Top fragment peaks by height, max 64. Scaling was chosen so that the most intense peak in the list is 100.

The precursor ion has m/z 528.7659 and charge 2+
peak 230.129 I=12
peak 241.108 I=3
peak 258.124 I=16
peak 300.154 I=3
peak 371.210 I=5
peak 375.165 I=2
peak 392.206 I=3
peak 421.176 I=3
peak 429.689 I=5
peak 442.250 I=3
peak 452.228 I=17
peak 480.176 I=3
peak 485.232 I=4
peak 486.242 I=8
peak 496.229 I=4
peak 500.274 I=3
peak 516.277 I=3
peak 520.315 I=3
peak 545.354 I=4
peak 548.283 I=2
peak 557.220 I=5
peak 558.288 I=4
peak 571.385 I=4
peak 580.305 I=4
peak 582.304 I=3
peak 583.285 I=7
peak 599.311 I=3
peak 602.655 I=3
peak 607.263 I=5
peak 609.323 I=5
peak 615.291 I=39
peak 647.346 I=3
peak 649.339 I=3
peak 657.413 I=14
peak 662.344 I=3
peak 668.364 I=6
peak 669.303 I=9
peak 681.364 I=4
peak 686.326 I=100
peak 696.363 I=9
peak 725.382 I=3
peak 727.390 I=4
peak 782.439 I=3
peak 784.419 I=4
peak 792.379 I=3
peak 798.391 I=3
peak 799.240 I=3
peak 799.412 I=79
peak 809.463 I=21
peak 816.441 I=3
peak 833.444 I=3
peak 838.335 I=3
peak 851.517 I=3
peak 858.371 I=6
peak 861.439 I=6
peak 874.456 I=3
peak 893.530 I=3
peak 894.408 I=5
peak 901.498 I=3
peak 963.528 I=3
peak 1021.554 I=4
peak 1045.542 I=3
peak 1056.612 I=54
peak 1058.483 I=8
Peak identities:
452.228,y3 +YNR
615.291,y4 +Y
686.326,y5 +A
799.412,y6 +I
258.124,b2 +AW
371.210,b3 +I
442.250,b4 +A
669.303,y5-17
230.129,a2
What it could be:
1. AWIAYYNR [probable]
Modified residues: none
Chemical formula: C51H69N13O12
Matched intensity: 49%
Bond coverage: 4 of 7
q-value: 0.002
From protein: Starch-binding associating with outer membrane (SAMN05444388_103394, A0A1M5LA70)
Residues: 413-420
Neutral mass: 1055.517 Da

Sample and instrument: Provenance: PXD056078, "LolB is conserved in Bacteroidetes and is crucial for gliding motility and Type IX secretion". Sampled organism(s): Flavobacterium johnsoniae. Digestion of the proteins employed trypsin. MS used: timsTOF Pro.